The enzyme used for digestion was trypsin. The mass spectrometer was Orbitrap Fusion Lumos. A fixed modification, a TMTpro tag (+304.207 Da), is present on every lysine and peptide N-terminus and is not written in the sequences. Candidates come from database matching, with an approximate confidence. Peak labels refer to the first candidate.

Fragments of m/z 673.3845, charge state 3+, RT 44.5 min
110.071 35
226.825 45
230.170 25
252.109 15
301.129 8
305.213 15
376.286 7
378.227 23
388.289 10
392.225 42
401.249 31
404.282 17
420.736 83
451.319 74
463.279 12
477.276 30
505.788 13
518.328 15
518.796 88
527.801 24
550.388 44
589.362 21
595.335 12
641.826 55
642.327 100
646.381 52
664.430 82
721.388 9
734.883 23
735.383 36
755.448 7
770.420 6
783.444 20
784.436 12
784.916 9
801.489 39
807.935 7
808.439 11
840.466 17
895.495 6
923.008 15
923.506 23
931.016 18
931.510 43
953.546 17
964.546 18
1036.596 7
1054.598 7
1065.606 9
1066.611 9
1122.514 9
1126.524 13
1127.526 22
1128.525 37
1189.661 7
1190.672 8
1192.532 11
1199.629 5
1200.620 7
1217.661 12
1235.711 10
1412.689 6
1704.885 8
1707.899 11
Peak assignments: 451.319 y(1) +K, 550.388 y(2) +V, 664.430 y(3) +N, 801.489 y(4) +H, 401.249 y(4)++, 964.546 y(5) +Y, 1065.606 y(6) +T, 1235.711 y(8) +GL, 807.935 y(12)++, 404.282 b(1) +V, 518.328 b(2) +N, 589.362 b(3) +A, 646.381 b(4) +G, 783.444 b(5) +H, 392.225 b(5)++, 840.466 b(6) +G, 420.736 b(6)++, 953.546 b(7) +L, 477.276 b(7)++, 1054.598 b(8) +T, 527.801 b(8)++, 1217.661 b(9) +Y, 734.883 b(11)++ +HN, 518.796 b(8)-H2O++, 376.286 a(1), 755.448 a(5), 1189.661 a(9), 252.109 HN internal, 301.129 YH internal, 110.071 imm H, 305.213 tag ion, 735.383 b(11)++ 13C, 808.439 y(12)++ 13C, 1066.611 y(6) 13C, 1190.672 a(9) 13C
Peptide matches:
1. VNAGHGLTYHNVK 99%
Modifications: only the fixed ones
Formula: C78[13C]14H146N22[15N]4O24
Calculated monoisotopic mass: 2017.1354 Da
Matched intensity: 62%
Bonds covered: 12 of 12